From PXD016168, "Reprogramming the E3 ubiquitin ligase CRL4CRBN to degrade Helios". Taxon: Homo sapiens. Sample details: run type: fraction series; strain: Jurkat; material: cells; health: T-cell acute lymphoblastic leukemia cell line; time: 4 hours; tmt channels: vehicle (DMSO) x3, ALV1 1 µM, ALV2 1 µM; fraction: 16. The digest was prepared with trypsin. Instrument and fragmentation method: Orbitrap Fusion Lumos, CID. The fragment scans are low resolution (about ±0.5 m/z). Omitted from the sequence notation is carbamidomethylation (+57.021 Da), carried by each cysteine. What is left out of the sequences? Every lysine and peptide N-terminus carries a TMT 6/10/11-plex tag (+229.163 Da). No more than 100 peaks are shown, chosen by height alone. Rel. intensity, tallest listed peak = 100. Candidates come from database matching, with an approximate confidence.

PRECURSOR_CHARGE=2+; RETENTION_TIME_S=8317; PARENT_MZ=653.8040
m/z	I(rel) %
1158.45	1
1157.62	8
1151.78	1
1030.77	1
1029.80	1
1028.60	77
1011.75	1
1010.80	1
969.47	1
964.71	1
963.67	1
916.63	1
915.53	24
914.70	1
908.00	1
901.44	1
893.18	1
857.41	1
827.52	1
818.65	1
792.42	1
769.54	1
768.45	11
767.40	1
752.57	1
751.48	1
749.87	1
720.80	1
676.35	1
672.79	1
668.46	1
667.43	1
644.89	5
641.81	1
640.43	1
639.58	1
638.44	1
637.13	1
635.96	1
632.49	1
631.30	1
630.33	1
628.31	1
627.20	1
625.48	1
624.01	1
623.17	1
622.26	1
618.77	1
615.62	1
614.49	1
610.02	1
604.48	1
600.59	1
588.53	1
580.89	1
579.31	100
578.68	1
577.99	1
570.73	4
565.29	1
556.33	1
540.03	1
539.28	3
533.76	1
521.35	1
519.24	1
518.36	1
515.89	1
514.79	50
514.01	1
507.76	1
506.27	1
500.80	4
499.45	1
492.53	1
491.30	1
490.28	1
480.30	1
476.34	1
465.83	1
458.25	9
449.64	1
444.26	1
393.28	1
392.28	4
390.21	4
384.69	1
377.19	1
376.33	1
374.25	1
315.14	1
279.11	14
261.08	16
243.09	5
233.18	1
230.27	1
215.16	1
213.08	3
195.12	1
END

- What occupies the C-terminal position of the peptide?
  Methionine, written M.

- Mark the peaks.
  y2+ at 279.11; y3+ at 392.28; y4+ at 539.28; b4+ at 768.45; b5+ at 915.53; b6+ at 1028.60; b7+ at 1157.62; y2-H2O+ at 261.08; prec-H2O++ at 644.89; b4+ 13C at 769.54; b5+ 13C at 916.63; b7+ 13C at 1158.45

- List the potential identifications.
  * YSCQFIEM, probability 0.99

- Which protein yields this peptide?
  ATP-citrate synthase (ACLY, P53396), residues 885 to 892.

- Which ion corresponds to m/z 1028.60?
  Assignment for m/z 1028.60: b6+, i.e. the first 6 residues (YSCQFI), charge 1+.

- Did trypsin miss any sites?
  Missed sites: 0.